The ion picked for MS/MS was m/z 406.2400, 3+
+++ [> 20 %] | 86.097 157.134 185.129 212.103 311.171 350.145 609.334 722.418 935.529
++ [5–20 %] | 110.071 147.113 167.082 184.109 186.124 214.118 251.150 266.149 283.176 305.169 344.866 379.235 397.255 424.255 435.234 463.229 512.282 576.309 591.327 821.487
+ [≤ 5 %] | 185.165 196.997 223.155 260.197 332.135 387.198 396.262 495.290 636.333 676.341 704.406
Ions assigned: [(147.113, "y1 +K"), (260.197, "y2 +I"), (397.255, "y3 +H"), (512.282, "y4 +D"), (609.334, "y5 +P"), (305.169, "y5(2+)"), (722.418, "y6 +L"), (821.487, "y7 +V"), (935.529, "y8 +N"), (344.866, "y9(3+) +P"), (185.129, "b2 +AL"), (495.290, "b5 +PNV"), (591.327, "y5-H2O"), (704.406, "y6-H2O"), (157.134, "a2"), (184.109, "internal PN-CO"), (186.124, "internal NV-CO"), (212.103, "internal PN"), (214.118, "internal NV"), (223.155, "internal HI-CO"), (251.150, "internal HI"), (311.171, "internal PNV"), (350.145, "internal PDH"), (424.255, "internal LPNV"), (463.229, "internal LPDH"), (636.333, "internal PNVLPD"), (86.097, "L/I immonium"), (110.071, "H immonium")]
Candidate sequences:
* ALPNVLPDHIK, confident
Mods: none
Monoisotopic mass: 1215.6976 Da
Protein: Actin cytoskeleton-regulatory complex protein PAN1 (SMACR_05347, A0A8S8ZSI4)
Taxon: Sordaria macrospora
Neutral mass: 1215.698 Da
Order not fixed by the main ion series: A1-L2

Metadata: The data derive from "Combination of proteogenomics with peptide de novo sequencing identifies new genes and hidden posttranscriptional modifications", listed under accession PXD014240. Biological source: Sordaria macrospora. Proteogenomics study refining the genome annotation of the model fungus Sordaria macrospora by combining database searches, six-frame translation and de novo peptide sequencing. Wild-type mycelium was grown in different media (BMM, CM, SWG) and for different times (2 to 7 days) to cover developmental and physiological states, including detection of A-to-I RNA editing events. Conditions of this sample: strain: R19027 (wild type); genotype: wild type; genome: PRJNA391581; material: mycelium; time: 7 days; medium: BMM liquid medium; method: trypsin digestion, pH 8. The sample was digested using trypsin.